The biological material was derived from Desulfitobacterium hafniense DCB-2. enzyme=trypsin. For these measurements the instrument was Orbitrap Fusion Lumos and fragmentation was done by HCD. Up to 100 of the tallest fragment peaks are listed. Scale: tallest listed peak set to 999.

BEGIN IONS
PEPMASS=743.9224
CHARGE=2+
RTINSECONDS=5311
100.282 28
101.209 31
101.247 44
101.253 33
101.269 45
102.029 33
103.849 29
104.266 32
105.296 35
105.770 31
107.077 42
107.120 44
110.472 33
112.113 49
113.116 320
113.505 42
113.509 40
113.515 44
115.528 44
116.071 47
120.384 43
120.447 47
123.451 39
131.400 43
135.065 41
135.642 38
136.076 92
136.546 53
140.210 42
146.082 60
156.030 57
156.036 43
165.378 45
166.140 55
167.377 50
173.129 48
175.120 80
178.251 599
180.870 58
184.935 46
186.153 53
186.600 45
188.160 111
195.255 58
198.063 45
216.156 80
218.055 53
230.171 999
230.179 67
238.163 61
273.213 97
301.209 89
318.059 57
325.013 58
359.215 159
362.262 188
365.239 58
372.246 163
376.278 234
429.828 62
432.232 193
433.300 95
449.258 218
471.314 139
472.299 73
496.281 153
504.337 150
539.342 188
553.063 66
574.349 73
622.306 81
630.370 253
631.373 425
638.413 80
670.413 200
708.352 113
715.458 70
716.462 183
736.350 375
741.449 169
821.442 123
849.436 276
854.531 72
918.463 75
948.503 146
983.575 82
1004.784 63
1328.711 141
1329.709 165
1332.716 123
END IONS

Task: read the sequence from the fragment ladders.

Precursor m/z = 743.9224, charge = 2+, neutral mass = 1485.830 Da.

The y-ion series, read from the C-terminus, with a start of 19.018 (water plus a proton):
y1 376.278: +357.260 = K(+229.16)
y2 539.342: +163.064 = Y
y3 638.413: +99.071 = V
Difference between MH+ and the last y ion: 848.42 = residues left unassigned

Beginning at a proton (1.007), read the b ions from the N-terminus:
b2 432.232: +431.225 = maybe A + M, or D + S, after taking off the terminal +229.16; order not shown
b3 622.306: +190.074 = W(+3.99)
b4 736.350: +114.044 = N
b5 849.436: +113.086 = L/I
b6 948.503: +99.067 = V
Mass difference, last b ion to MH+ minus H2O: 520.32 = maybe K(+229.16) + Y; order not shown

What the steps support is (431.225 Da)W(+3.99)NLVYK(+229.16); they leave the rest open. Each L may be isoleucine.

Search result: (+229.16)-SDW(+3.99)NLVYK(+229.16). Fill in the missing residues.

431.225 = (+229.16)-SD (calculated 431.222)
Total: 1485.823 Da calculated, 1485.830 Da from the precursor.

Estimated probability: 90%
Annotation: 136.076 [imm(Y)]; 230.171 [tag ion]; 376.278 [y(1)]; 432.232 [b(2)]; 539.342 [y(2)]; 622.306 [b(3)]; 638.413 [y(3)]; 708.352 [a(4)]; 736.350 [b(4)]; 821.442 [a(5)]; 849.436 [b(5)]; 948.503 [b(6)]